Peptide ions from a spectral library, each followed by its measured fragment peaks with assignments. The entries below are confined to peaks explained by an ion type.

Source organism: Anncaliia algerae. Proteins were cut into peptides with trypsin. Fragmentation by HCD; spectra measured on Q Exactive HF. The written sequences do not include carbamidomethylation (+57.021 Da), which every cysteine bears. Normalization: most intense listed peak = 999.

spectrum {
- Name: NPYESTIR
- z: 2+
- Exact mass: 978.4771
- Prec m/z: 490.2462
|mass|Height|assignment|
|:-:|:-:|:-:|
|605.3262|999|y5|
|476.2838|856|y4|
|768.3865|687|y6|
|175.1190|583|y1|
|136.0756|552|immonium Y|
|587.3105|325|y5-18|
|433.2229|260|y7(2+)|
|195.0762|197|b2-17|
|358.1386|164|b3-17|
|865.4268|147|y7|
|184.1077|144|a2|
}
Probability correct: 0.99

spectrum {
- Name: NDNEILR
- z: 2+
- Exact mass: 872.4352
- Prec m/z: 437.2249
|mass|Height|assignment|
|:-:|:-:|:-:|
|175.1187|999|y1|
|288.2030|712|y2|
|644.3710|468|y5|
|401.2865|291|y3|
|530.3281|268|y4|
|230.0776|216|b2|
|759.3953|188|y6|
|202.0820|177|a2|
}
Probability correct: 0.99

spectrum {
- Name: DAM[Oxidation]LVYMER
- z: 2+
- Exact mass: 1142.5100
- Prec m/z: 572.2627
|mass|Height|assignment|
|:-:|:-:|:-:|
|598.2645|999|y4|
|334.1065|839|b3|
|697.3306|760|y5|
|810.4180|690|y6|
|175.1193|523|y1|
|159.0770|371|a2|
|187.0717|275|b2|
|435.2023|229|y3|
|136.0759|189|immonium Y|
|233.1317|162|int. M[Oxidation]L-28|
|270.1090|161|b3-64|
|316.0966|149|b3-18|
|360.1962|119|int. M[Oxidation]LV|
|893.4551|111|y7-64|
|261.1266|109|int. M[Oxidation]L|
|418.1760|101|y3-17|
|287.1353|99|y2-17|
|102.0554|93|immonium E|
}
Probability correct: 0.99